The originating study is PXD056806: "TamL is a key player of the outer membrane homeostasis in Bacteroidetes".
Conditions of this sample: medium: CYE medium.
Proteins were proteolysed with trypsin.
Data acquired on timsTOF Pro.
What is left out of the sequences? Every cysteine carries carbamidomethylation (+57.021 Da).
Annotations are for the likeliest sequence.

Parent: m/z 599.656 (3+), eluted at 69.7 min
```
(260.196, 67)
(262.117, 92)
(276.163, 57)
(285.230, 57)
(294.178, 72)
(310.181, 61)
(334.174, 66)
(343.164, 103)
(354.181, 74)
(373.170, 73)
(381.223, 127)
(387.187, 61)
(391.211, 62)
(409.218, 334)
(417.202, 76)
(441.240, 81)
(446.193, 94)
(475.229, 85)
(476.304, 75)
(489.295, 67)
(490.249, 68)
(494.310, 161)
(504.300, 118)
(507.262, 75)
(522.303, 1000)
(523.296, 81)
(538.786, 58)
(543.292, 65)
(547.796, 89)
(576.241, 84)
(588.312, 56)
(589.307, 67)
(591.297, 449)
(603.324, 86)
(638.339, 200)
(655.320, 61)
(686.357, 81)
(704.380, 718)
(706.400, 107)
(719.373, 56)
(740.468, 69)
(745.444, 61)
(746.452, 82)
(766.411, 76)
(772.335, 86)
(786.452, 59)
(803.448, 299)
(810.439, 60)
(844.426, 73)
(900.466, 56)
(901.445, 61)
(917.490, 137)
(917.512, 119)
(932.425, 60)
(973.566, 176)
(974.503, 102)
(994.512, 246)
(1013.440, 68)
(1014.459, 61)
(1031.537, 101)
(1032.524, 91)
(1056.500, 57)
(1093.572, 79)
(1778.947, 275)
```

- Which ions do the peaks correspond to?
  - y2 +IK, 260.20
- y4 +DD, 490.25
- y5 +T, 591.30
- y6 +I, 704.38
- y7 +V, 803.45
- y8 +N, 917.49
- y9 +G, 974.50
- y10 +G, 1031.54
- b4, 409.22
- b5 +I, 522.30
- b6 2+ +P, 310.18
- b10, 994.51
- b11 +V, 1093.57
- y8-NH3, 900.47
- y10-H2O 2+, 507.26
- y13-NH3 2+, 686.36
- b4-H2O, 391.21
- a4, 381.22
- a5, 494.31
- internal-FGG, 262.12

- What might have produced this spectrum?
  {"HTAVIPFGGNVITDDIK": "very high"}